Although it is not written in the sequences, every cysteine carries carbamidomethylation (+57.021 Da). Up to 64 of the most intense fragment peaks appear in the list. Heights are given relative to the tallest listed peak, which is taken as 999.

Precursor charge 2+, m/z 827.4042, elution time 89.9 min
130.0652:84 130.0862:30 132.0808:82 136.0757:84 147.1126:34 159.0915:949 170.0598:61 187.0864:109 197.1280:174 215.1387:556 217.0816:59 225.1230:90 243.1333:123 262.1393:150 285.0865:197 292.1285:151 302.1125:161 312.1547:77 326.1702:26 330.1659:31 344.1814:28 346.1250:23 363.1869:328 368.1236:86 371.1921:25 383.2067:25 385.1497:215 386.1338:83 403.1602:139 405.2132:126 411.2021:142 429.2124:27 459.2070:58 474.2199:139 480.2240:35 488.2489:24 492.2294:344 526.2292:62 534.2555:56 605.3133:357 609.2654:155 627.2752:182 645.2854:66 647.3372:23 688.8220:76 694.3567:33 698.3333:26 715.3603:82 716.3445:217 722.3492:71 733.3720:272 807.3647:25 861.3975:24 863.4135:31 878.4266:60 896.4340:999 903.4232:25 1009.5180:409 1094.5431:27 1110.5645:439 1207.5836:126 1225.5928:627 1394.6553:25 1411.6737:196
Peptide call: ELWDTLYQLETDK (99%)
PTMs: none
Formula: C75H112N16O26
Calculated mass: 1652.7934 Da
Precursor mass error: +0.3 ppm
Matched intensity: 85%
Cleavages seen: 11 of 12
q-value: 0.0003
Species: Mus musculus
What each peak is:
130.0652 84 n/a
130.0862 30 y1-NH3
132.0808 82 n/a
136.0757 84 Imm-Y
147.1126 34 y1
159.0915 949 Imm-W
170.0598 61 n/a
187.0864 109 n/a
197.1280 174 n/a
215.1387 556 a2
217.0816 59 internal-DT
225.1230 90 b2-H2O
243.1333 123 b2
262.1393 150 y2
285.0865 197 n/a
292.1285 151 internal-YQ
302.1125 161 internal-WD
312.1547 77 internal-DTL-H2O
326.1702 26 internal-LET-H2O
330.1659 31 internal-DTL
344.1814 28 internal-LET
346.1250 23 internal-ETD
363.1869 328 y3
368.1236 86 n/a
371.1921 25 internal-QLE
383.2067 25 n/a
385.1497 215 internal-WDT-H2O
386.1338 83 n/a
403.1602 139 internal-WDT
405.2132 126 internal-LYQ
411.2021 142 b3-H2O
429.2124 27 b3
459.2070 58 internal-LETD
474.2199 139 y4-H2O
480.2240 35 n/a
488.2489 24 n/a
492.2294 344 y4
526.2292 62 b4-H2O
534.2555 56 internal-YQLE
605.3133 357 y5
609.2654 155 n/a
627.2752 182 b5-H2O
645.2854 66 b5
647.3372 23 n/a
688.8220 76 n/a
694.3567 33 n/a
698.3333 26 n/a
715.3603 82 y6-H2O
716.3445 217 y6-NH3
722.3492 71 n/a
733.3720 272 y6
807.3647 25 n/a
861.3975 24 n/a
863.4135 31 n/a
878.4266 60 y7-H2O
896.4340 999 y7
903.4232 25 b7-H2O
1009.5180 409 y8
1094.5431 27 n/a
1110.5645 439 y9
1207.5836 126 y10-H2O
1225.5928 627 y10
1394.6553 25 y11-NH3
1411.6737 196 y11

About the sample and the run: Species of origin: Mus musculus. Conditions of this sample: material: soleus muscle fiber sarcoplasm, laser-microdissected; extract: tryptic digest. The digestion used trypsin. The mass spectrometer was Q Exactive.